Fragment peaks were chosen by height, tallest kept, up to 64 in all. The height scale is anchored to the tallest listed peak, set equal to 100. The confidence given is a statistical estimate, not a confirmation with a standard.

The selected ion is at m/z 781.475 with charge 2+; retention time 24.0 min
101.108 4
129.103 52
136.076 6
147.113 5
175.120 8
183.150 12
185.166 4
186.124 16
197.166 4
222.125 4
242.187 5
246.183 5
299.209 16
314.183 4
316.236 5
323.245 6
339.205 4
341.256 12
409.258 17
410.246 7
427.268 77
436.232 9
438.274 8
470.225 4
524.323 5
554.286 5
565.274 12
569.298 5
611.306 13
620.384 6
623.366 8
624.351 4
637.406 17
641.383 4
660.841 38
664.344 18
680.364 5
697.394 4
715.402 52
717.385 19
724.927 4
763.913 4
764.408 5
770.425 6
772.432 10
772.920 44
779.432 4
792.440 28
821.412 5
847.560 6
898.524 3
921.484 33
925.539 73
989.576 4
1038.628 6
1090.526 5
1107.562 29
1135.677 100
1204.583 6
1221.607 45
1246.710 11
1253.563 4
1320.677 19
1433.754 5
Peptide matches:
1. IGKQPIPIPSGVEVK (confidence 99%)
Chemical formula: C72H124N18O20; Intensity explained: 52%; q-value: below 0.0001; From protein: Large ribosomal subunit protein uL6 (rplF, Q72CG5); Taxon: Nitratidesulfovibrio vulgaris; Neutral mass: 1560.935 Da; Order not fixed by the main ion series: G2-K3, P7-I8, P9-E13
Annotated peaks:
1135.677,y11
427.268,b4
925.539,y9
129.103,y1-H2O
715.402,y7
637.406,b6
409.258,b4-H2O
299.209,b3
186.124,int GK
1246.710,y12-NH3
623.366,y12-H2O^2+
410.246,b4-NH3
1038.628,y10
620.384,b6-NH3
147.113,y1
524.323,b5
246.183,y2
569.298,int PSGVEV
314.183,int GKQ
101.108,imm(K)
470.225,int PSGVE
339.205,int QPI
724.927,y14^2+
697.394,y7-H2O
Likely interfering peptide: KLVNWEKVENFR (2+), giving y1 175.120, b2 242.187, b3 341.256, y3 436.232, y4 565.274, b5 641.383, y5 664.344, b6 770.425, y6 792.440, b7 898.524, y7 921.484, y8 1107.562, y9 1221.607, y10 1320.677, y11 1433.754

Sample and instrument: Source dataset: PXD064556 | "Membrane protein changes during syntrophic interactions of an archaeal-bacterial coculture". Species in the dataset: Nitratidesulfovibrio vulgaris str. Hildenborough and Methanococcus maripaludis S2. Proteolytic enzyme: trypsin. Instrument: Orbitrap Exploris 480 (fragmentation by HCD).